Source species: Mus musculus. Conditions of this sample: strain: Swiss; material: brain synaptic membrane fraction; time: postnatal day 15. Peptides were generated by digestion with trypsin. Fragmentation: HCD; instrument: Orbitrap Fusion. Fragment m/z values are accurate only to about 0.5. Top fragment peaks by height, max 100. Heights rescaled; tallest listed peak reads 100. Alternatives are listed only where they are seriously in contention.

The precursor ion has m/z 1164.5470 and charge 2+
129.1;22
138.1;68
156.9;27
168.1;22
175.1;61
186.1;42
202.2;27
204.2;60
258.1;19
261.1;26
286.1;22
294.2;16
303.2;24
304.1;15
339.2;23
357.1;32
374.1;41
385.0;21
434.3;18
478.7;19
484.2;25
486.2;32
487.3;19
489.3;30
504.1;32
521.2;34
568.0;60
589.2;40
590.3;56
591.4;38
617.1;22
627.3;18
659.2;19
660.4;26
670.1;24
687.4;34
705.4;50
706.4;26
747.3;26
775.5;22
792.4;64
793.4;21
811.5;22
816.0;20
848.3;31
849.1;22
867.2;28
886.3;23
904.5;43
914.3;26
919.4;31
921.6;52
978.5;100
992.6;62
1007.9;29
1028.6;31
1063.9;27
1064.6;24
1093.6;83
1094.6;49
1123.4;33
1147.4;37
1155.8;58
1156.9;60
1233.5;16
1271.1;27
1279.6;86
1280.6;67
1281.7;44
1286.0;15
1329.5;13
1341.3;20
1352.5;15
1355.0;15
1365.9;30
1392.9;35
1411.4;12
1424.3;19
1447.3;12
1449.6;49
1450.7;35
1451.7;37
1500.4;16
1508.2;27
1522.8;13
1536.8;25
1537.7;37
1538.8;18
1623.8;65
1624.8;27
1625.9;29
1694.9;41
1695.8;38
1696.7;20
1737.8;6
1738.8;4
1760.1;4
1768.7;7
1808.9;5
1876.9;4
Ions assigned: 175.1 [y1 +R], 303.2 [y2 +K], 489.3 [y3 +W], 590.3 [y4 +T], 921.6 [y7 +ESD], 992.6 [y8 +A], 1093.6 [y9 +T], 1279.6 [y10 +W], 1392.9 [y11 +L], 1449.6 [y12 +G], 1536.8 [y13 +S], 1623.8 [y14 +S], 1694.9 [y15 +A], 848.3 [y15²⁺], 904.5 [y16²⁺ +L], 978.5 [y17²⁺ +F], 202.2 [b2 +SN], 374.1 [b4 +GD], 521.2 [b5 +F], 1738.8 [b17], 286.1 [y2-NH3], 357.1 [b4-NH3], 617.1 [b6-NH3], 919.4 [b10-NH3], 687.4 [b7-H2O or y5-H2O], 705.4 [y5 or b7], 775.5 [y6-NH3 or b8-NH3], 792.4 [y6 or b8], 1155.8 [precursor-H2O²⁺], 1094.6 [y9 M+1], 1280.6 [y10 M+1], 1450.7 [y12 M+1], 1624.8 [y14 M+1], 1695.8 [y15 M+1]
Interpretation: SNGDFLASSGLWTAESDTWKR, 99%
Modifications: none
Share of listed intensity explained: 48%
From protein: Protein EVI2A (Evi2a, P20934)
Position in protein: 170-190
Neutral mass: 2327.079 Da